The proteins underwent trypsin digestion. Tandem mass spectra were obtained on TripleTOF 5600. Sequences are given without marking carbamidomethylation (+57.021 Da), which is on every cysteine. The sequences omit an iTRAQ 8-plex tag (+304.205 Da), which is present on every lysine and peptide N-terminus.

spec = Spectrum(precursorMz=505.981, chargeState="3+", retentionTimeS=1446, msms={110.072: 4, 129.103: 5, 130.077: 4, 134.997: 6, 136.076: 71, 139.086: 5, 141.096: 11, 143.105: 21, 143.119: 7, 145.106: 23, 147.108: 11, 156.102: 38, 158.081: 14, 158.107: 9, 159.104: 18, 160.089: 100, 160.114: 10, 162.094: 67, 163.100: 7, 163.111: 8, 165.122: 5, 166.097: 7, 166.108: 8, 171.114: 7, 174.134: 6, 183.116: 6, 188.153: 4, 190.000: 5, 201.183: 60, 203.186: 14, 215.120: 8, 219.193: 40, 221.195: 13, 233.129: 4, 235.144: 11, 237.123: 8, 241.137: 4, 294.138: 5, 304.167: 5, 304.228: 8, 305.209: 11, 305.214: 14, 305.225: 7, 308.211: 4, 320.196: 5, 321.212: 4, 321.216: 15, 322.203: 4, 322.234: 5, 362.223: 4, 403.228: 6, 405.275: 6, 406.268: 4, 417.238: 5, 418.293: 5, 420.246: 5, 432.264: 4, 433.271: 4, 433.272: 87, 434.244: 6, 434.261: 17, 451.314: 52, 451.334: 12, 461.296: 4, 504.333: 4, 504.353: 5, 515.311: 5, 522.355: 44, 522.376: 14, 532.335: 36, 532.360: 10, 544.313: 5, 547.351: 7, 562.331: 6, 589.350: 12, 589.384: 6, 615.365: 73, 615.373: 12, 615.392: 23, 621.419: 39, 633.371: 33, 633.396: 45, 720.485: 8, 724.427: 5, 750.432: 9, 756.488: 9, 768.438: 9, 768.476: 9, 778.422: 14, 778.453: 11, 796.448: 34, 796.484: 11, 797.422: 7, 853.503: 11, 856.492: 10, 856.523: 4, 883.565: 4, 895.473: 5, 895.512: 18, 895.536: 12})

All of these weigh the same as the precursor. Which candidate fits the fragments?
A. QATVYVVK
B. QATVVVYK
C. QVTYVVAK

Answer: C (QVTYVVAK).

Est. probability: 99%
Matched peaks: 451.314 y1 | 522.355 y2 | 621.419 y3 | 720.485 y4 | 883.565 y5 | 433.271 b1 | 532.335 b2 | 633.396 b3 | 796.448 b4 | 895.512 b5 | 515.311 b2-NH3 | 615.373 b3-H2O | 778.453 b4-H2O | 405.275 a1 | 504.353 a2 | 136.076 immonium Y | 305.209 intact tag